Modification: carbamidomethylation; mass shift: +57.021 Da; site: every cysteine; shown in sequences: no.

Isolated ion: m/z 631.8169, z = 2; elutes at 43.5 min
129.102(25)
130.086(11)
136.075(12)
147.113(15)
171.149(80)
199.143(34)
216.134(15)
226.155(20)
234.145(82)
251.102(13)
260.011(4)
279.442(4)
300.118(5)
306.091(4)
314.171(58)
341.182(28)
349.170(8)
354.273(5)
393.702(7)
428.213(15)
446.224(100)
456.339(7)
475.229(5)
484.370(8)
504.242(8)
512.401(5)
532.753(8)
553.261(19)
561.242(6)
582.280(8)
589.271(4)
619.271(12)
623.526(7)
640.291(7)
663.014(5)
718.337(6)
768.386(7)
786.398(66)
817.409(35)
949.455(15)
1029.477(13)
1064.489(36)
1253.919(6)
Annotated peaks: 147.113 y1 +K, 234.145 y2 +S, 349.170 y3 +D, 446.224 y4 +P, 561.242 y5 +D, 786.398 y7 +PK, 393.702 y7^2+, 949.455 y8 +Y, 475.229 y8^2+, 1064.489 y9 +D, 532.753 y9^2+, 582.280 y10^2+ +V, 199.143 b2 +VV, 314.171 b3 +D, 817.409 b7, 1029.477 b9 +PD, 129.102 y1-H2O, 130.086 y1-NH3, 216.134 y2-H2O, 428.213 y4-H2O, 768.386 y7-H2O, 171.149 a2, 226.155 PK internal, 300.118 PDS internal, 341.182 PKD internal, 504.242 DYPK internal, 553.261 PKDPD internal, 640.291 PKDPDS internal, 136.075 immonium Y
Proposed peptides:
  VVDYPKDPDSK [firm, 99%]
Modifications: none | Elemental formula: C56H87N13O20 | Calculated mass: 1261.6190 Da | Error: +0.2 ppm | Share of listed intensity explained: 89% | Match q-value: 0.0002 | Residues whose order the peaks leave open: P5-K6

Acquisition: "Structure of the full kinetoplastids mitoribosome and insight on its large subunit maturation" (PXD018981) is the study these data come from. The study's record names Leishmania tarentolae and Trypanosoma cruzi cruzi. Peptides were produced with trypsin as the protease. Source instrument: Q Exactive.